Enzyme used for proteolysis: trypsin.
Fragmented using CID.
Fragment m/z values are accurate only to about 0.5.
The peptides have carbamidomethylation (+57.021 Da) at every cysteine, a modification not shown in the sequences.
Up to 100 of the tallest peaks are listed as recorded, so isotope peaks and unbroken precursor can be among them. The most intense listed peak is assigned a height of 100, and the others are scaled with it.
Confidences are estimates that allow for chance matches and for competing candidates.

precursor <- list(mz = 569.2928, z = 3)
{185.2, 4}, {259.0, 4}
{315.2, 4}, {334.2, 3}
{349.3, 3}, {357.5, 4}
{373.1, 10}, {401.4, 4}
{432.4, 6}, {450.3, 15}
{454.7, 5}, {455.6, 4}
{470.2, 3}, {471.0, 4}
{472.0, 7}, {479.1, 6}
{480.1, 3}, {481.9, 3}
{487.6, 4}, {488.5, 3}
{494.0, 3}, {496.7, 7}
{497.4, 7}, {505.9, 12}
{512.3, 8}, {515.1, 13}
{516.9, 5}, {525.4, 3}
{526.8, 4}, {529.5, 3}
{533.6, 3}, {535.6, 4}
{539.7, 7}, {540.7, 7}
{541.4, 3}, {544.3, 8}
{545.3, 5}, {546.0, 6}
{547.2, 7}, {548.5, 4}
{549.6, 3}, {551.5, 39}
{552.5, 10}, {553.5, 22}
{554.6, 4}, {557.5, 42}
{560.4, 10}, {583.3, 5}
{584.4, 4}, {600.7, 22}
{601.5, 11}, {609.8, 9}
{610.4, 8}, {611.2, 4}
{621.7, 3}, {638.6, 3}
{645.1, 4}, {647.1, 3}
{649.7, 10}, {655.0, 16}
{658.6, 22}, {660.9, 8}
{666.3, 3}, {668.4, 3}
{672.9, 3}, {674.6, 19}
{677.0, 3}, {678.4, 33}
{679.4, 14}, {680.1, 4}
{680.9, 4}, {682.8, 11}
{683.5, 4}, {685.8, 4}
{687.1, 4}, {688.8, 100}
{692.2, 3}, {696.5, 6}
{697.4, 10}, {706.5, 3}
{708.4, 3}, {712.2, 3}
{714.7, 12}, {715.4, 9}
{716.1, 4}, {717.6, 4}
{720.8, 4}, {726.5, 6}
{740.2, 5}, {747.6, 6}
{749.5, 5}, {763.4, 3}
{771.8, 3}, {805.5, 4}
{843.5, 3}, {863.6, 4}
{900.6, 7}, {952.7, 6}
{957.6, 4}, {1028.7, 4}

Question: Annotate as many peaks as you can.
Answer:
  349.3 y3
  373.1 b3-18
  450.3 y4
  505.9 b9-18^2
  515.1 b9^2
  553.5 y10^2
  609.8 y11^2
  658.6 y12^2
  678.4 y6
  679.4 y6+i
  697.4 b6-17
  714.7 b6
  715.4 y13^2
  749.5 y7
  843.5 b7
  863.6 y8
  957.6 b8
  1028.7 b9

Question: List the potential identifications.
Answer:
#1 EFNPIIENALDTTTK, confident, 99%

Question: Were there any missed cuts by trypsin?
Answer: No missed cleavages.